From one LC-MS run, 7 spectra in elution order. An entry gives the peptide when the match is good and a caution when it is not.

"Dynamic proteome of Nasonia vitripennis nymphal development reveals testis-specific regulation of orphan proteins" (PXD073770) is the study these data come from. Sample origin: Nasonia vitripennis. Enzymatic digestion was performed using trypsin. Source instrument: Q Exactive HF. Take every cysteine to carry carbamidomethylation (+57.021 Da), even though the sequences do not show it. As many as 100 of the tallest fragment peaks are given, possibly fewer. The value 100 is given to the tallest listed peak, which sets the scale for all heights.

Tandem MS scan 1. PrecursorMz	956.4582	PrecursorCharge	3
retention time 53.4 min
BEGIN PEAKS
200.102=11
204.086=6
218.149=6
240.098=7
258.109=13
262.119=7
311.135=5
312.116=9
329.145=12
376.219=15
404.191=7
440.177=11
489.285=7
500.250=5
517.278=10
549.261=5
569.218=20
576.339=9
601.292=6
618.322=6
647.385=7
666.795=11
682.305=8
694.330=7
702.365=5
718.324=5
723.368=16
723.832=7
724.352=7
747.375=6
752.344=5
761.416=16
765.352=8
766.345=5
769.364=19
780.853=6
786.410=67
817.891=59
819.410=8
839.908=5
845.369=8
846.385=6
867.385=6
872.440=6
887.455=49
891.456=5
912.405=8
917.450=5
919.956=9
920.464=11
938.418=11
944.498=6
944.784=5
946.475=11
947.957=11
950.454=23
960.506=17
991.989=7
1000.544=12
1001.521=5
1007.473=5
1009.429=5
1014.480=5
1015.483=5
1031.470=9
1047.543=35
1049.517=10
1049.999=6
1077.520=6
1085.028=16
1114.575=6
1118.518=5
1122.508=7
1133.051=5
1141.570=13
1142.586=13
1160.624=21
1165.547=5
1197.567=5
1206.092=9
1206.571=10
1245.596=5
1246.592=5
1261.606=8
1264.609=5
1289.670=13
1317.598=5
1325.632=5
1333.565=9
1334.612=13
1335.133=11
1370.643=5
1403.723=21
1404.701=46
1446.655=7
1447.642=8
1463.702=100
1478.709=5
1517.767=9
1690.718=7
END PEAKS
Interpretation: QAEQELADAHEQLN(+0.98)ELSAQNASISAAK 60% / QAEQELADAHEQ(+0.98)LNELSAQNASISAAK 25%
Peak identities for the first candidate: 1463.702 -> b13; 1404.701 -> y14; 1047.543 -> y11; 950.454 -> precursor-H2O+++; 1160.624 -> y12; 569.218 -> b5-NH3; 960.506 -> y10; 761.416 -> y8; 1085.028 -> y21++; 376.219 -> y4; 1289.670 -> y13; 258.109 -> int EQ; 1141.570 -> y22++; 329.145 -> b3; 947.957 -> y18-NH3++; 666.795 -> b12-H2O++; 938.418 -> b9-H2O; 200.102 -> b2; 440.177 -> b4-NH3; 1049.517 -> y20++; 312.116 -> b3-NH3; 1333.565 -> b12-NH3; 1206.092 -> y23++; 1517.767 -> y15; 576.339 -> y6; 1261.606 -> y24-NH3++; 682.305 -> b6-NH3; 845.369 -> b15-H2O++; 991.989 -> y19++; 647.385 -> y7; 1690.718 -> b15-NH3; 723.832 -> b13-NH3++; 240.098 -> int EQ-H2O; 694.330 -> y14-NH3++; 1446.655 -> b13-NH3; 872.440 -> y9-NH3; 867.385 -> b8-H2O; 218.149 -> y2; 780.853 -> b14-H2O++; 1246.592 -> b23++; 1197.567 -> y23-NH3++; 1325.632 -> b25++; 311.135 -> b3-H2O; 752.344 -> b7-H2O; 1133.051 -> y22-NH3++

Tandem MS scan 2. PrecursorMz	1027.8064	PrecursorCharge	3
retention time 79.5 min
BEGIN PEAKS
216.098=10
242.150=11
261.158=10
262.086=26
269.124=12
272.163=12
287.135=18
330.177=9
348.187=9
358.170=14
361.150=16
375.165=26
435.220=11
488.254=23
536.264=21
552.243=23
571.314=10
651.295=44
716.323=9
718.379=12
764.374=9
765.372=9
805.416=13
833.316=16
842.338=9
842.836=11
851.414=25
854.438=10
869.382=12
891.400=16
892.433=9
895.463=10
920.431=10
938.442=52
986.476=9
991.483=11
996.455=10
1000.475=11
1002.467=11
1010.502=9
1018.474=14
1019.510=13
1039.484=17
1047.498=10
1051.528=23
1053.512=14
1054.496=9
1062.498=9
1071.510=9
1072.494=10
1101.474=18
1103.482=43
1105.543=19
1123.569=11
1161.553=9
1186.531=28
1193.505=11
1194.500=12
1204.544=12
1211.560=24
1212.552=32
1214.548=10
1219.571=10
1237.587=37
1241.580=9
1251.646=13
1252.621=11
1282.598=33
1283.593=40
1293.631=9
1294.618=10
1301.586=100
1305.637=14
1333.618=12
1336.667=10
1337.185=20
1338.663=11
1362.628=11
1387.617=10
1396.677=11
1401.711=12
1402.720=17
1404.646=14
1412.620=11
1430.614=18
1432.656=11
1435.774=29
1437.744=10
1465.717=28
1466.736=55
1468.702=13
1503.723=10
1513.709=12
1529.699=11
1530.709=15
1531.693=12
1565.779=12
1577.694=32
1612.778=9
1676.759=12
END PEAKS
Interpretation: ATNAGGEAQSIADFAVFEPTPDTMVEM(+15.99)HK as its M+1 isotope 55% / ATNAGGEAQSIADFAVFEPTPDTM(+15.99)VEMHK as its M+1 isotope 35%
Peak identities for the first candidate: 1301.586 -> y11; 651.295 -> y11++; 1103.482 -> y9; 1283.593 -> y11-H2O; 1237.587 -> y11-CH4SO; 1577.694 -> y13; 1186.531 -> b13; 552.243 -> y9++; 287.135 -> b3; 1430.614 -> y12; 1039.484 -> y9-CH4SO; 891.400 -> y7; 1404.646 -> b15; 358.170 -> b4; 1053.512 -> b12-H2O; 1333.618 -> b14; 1204.544 -> y10; 269.124 -> b3-H2O; 869.382 -> b10-H2O; 1676.759 -> y14; 1000.475 -> b11; 1412.620 -> y12-H2O; 996.455 -> y17-H2O++; 1387.617 -> b15-NH3; 1503.723 -> b16; 1054.496 -> b12-NH3; 330.177 -> a4; 1071.510 -> b12

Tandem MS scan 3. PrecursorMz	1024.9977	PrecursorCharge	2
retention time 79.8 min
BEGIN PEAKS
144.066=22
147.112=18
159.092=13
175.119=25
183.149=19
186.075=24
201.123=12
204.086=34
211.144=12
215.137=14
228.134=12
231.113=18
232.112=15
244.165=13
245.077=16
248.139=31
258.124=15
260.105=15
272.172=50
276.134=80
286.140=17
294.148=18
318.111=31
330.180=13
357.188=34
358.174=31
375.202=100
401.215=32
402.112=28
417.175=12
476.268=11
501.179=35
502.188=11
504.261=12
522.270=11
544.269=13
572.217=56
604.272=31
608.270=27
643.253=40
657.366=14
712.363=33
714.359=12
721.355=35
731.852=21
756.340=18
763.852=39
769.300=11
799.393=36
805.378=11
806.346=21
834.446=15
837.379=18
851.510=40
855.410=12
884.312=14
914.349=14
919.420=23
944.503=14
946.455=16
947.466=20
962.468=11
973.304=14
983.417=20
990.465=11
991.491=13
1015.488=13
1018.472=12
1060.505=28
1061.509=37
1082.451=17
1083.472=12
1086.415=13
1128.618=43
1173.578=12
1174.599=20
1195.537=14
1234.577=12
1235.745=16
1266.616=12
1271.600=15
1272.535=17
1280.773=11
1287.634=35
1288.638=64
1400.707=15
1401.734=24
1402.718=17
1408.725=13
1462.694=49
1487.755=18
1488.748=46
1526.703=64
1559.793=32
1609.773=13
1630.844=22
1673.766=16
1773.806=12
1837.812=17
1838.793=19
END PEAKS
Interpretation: MGEVAASINLNFSPVDEPR as its M+3 isotope 85% / MGEVAASIN(+0.98)LNFSPVDEPR as its M+2 isotope 5%
Modifications: none
Elemental formula: C88H140N24O30S
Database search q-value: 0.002
Peak identities for the first candidate: 1288.638 -> y11 M+1; 272.172 -> y2; 1488.748 -> y13 M+1; 1061.509 -> y9 M+1; 799.393 -> y7; 1287.634 -> y11; 712.363 -> y6; 401.215 -> y3; 318.111 -> b3; 1060.505 -> y9; 175.119 -> y1; 947.466 -> y8 M+1; 1487.755 -> y13; 946.455 -> y8; 1400.707 -> y12; 855.410 -> b9-H2O; 1173.578 -> y10; 417.175 -> b4

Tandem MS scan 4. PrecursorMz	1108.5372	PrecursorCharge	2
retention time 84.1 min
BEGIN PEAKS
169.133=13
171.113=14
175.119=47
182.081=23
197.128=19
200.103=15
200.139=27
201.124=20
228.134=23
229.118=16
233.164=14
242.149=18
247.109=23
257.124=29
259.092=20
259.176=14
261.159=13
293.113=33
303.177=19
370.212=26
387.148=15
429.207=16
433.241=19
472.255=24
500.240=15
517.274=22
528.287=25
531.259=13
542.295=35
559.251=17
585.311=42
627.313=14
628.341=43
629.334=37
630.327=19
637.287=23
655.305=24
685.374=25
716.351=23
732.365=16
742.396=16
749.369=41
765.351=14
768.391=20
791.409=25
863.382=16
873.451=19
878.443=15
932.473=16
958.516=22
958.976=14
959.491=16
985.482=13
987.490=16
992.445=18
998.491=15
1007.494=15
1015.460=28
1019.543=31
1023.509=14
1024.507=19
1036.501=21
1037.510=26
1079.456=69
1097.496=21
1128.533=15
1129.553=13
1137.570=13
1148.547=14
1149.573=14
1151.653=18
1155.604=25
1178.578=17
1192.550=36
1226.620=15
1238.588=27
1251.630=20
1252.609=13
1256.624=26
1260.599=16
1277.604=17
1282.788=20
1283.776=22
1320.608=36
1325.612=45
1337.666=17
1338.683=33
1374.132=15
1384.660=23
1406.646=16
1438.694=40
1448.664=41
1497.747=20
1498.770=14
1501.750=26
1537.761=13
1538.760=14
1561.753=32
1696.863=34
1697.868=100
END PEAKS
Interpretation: DGAGPSGLLQQISEM(+15.99)MGPQGAR 85%
Modifications: oxidation on M15
Elemental formula: C90H150N28O33S2
Mass error: +10.7 ppm
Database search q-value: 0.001
Peak identities: 1079.456 -> y10; 175.119 -> y1; 585.311 -> y6; 1448.664 -> y13; 1320.608 -> y12; 1192.550 -> y11; 1561.753 -> y14; 257.124 -> int QGA; 1015.460 -> y10-CH4SO; 370.212 -> int LQQ; 528.287 -> y5; 655.305 -> b8; 637.287 -> b8-H2O; 1384.660 -> y13-CH4SO; 716.351 -> y7; 1497.747 -> y14-CH4SO; 768.391 -> b9; 1024.507 -> b11; 303.177 -> y3; 992.445 -> y9; 863.382 -> y8; 1007.494 -> b11-NH3; 878.443 -> b10-H2O; 627.313 -> a8; 1137.570 -> b12

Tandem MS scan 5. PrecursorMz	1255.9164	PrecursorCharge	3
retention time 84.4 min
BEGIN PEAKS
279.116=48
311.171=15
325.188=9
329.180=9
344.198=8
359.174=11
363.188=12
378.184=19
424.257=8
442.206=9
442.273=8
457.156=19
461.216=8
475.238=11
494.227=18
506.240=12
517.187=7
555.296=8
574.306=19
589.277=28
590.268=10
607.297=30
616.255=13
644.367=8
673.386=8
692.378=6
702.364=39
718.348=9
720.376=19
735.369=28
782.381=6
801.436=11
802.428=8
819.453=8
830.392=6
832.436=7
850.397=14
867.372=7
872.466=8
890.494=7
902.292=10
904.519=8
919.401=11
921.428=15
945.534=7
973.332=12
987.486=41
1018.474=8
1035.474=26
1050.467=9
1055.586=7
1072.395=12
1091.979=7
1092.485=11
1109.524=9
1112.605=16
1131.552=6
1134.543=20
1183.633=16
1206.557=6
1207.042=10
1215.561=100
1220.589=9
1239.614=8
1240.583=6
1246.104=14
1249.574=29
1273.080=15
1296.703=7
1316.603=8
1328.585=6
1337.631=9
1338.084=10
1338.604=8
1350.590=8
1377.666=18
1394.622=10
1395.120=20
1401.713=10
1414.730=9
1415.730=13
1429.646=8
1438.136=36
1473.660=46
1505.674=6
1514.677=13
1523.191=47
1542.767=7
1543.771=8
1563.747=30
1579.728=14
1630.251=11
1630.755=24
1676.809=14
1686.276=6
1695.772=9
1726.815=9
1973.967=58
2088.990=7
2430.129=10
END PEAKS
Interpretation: FMVQTIVASNEDPDEDPAEIWKDVNADQLMDTK as its M+1 isotope 99%
Modifications: none
Elemental formula: C162H250N40O59S2
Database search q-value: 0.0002
Peak identities: 1215.561 -> y21++; 1973.967 -> y17; 279.116 -> b2; 1523.191 -> y27++; 1473.660 -> y26++; 987.486 -> y17++; 702.364 -> b6-H2O; 1438.136 -> y25++; 607.297 -> b5; 1563.747 -> y13; 1249.574 -> y11; 589.277 -> b5-H2O; 735.369 -> y6; 1035.474 -> y9; 1630.755 -> y29++ M+1; 1134.543 -> y10; 1395.120 -> y24++ M+1; 720.376 -> b6; 457.156 -> int EDPD; 378.184 -> b3; 1377.666 -> y12; 494.227 -> y4; 921.428 -> y8; 1273.080 -> y22++; 311.171 -> int VQT-H2O; 1579.728 -> b28++; 1676.809 -> y14; 850.397 -> y7; 1514.677 -> y27-NH3++; 506.240 -> b4; 363.188 -> y3; 801.436 -> b7-H2O; 359.174 -> int MVQ; 1630.251 -> y29++; 1207.042 -> y21-NH3++; 1394.622 -> y24++; 2430.129 -> y21; 590.268 -> b5-NH3; 329.180 -> int VQT; 1220.589 -> b11; 1109.524 -> y19++; 718.348 -> y6-NH3; 819.453 -> b7; 461.216 -> y8++; 1429.646 -> y25-NH3++; 802.428 -> b7-NH3; 872.466 -> b8-H2O; 2088.990 -> y18; 890.494 -> b8; 830.392 -> y14-NH3++; 1328.585 -> y23-H2O++; 1206.557 -> y21-H2O++; 692.378 -> a6; 782.381 -> y13++

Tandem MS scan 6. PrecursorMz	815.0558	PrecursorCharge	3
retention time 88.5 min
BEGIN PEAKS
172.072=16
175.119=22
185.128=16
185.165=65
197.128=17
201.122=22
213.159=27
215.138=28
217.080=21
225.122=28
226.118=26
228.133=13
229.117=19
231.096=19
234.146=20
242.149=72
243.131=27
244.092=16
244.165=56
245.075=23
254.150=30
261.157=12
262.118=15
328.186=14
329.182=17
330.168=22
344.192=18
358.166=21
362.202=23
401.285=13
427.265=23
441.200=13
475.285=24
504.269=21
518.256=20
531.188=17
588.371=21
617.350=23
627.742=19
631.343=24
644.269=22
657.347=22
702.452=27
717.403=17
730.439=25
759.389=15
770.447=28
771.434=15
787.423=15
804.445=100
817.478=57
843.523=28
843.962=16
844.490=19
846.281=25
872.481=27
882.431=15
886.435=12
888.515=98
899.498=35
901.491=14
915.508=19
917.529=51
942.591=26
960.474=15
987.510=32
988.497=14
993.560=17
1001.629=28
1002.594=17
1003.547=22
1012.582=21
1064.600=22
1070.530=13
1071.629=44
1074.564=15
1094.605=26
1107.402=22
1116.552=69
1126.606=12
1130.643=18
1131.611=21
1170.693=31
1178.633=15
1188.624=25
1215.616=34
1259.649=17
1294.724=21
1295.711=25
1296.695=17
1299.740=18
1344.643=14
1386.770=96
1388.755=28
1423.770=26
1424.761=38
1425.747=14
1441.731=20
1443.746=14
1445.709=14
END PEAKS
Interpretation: ASIPQCSDEEFNFLSELLQSK as its M+1 isotope 90%
Modifications: only the fixed ones
Elemental formula: C106H164N26O38S
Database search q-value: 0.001
Peak identities: 804.445 -> y7; 244.165 -> a3; 917.529 -> y8; 254.150 -> b3-H2O; 475.285 -> y4; 362.202 -> y3; 1064.600 -> y9; 588.371 -> y5; 234.146 -> y2; 344.192 -> y3-H2O; 717.403 -> y6; 1178.633 -> y10; 787.423 -> y7-NH3

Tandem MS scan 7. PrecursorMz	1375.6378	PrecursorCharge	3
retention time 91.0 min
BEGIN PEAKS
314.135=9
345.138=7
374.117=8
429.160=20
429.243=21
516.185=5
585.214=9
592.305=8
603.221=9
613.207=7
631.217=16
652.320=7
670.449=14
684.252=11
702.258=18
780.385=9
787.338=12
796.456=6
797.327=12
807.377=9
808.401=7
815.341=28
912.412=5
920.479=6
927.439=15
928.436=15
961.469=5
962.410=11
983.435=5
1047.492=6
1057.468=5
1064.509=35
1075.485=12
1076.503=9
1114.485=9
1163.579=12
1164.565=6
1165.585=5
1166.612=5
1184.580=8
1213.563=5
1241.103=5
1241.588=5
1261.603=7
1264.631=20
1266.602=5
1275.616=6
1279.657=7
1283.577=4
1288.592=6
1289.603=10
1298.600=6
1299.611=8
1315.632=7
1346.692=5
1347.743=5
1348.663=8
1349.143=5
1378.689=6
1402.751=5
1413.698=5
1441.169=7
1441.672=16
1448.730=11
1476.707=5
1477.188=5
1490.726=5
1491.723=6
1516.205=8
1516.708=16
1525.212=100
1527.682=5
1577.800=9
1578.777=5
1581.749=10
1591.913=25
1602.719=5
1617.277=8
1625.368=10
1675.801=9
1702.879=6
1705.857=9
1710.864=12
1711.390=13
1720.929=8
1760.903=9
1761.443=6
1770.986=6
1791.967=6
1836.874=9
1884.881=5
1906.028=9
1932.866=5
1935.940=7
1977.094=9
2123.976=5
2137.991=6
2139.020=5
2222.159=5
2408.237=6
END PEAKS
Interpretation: LFPTDDSDALPAGEVDETLSDVMQEALTVHFQGLCFR as its M+1 isotope 99%
Modifications: only the fixed ones
Elemental formula: C180H275N45O62S2
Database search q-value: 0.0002
Peak identities: 1525.212 -> y27++; 1064.509 -> y8; 1264.631 -> y10; 429.160 -> int PTDD; 631.217 -> int PTDDSD; 1516.708 -> y27-NH3++; 1441.672 -> y25++ M+1; 928.436 -> y7 M+1; 927.439 -> y7; 1075.485 -> b10; 1163.579 -> y9; 1448.730 -> y12; 962.410 -> b9; 1289.603 -> y22-H2O++; 1581.749 -> y28++; 780.385 -> y6; 1577.800 -> y13; 1836.874 -> y15; 314.135 -> int PTD; 1705.857 -> y14; 1617.277 -> y29++; 1516.205 -> y27-H2O++; 652.320 -> y5; 1441.169 -> y25++; 1935.940 -> y16; 1288.592 -> y35+++; 1298.600 -> y22++; 2137.991 -> y18; 1047.492 -> y8-NH3; 1241.103 -> y21++; 1476.707 -> y26++; 1057.468 -> b10-H2O